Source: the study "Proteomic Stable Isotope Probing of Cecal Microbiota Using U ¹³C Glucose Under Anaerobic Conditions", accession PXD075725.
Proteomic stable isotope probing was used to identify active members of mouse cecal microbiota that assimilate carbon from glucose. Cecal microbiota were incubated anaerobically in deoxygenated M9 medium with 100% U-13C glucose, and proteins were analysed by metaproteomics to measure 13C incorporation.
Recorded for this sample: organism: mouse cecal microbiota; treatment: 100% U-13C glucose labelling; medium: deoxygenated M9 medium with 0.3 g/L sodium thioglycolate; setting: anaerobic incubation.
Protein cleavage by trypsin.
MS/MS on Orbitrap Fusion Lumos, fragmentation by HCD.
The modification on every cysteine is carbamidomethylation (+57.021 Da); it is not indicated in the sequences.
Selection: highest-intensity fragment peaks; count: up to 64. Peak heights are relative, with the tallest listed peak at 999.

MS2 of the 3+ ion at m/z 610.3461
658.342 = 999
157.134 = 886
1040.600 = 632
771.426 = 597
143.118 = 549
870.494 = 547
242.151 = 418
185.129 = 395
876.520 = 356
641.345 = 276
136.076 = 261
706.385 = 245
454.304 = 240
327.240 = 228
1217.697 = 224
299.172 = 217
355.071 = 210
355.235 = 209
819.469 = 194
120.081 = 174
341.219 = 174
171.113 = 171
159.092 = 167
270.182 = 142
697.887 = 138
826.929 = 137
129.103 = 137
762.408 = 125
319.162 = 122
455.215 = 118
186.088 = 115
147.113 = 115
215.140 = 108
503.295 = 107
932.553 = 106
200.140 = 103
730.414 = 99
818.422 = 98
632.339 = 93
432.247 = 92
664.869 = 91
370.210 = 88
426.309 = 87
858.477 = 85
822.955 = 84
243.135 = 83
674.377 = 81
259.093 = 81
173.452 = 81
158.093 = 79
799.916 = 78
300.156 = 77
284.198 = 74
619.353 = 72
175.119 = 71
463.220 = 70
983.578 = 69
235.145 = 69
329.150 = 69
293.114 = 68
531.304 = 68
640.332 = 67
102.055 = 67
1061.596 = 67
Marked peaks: y_1 at 147.113, y_7 at 876.520, y_10 at 1217.697, y_12++ at 730.414, y_14++ at 822.955, y_15++ at 858.477, b_2 at 185.129, b_3 at 299.172, b_4 at 370.210, y_1-H2O at 129.103, y_11-H2O++ at 664.869, a_2 at 157.134, imm. E at 102.055, imm. Y at 136.076
Call: IANAIEPMIPYKDILK (prob. 90%)
Elemental formula: C85H141N19O23S; Monoisotopic mass: 1828.0168 Da; Bonds covered: 7 of 15; Precursor neutral mass: 1828.016 Da; Stretches of unproven order: I5-E6, P7-I9, P10-L15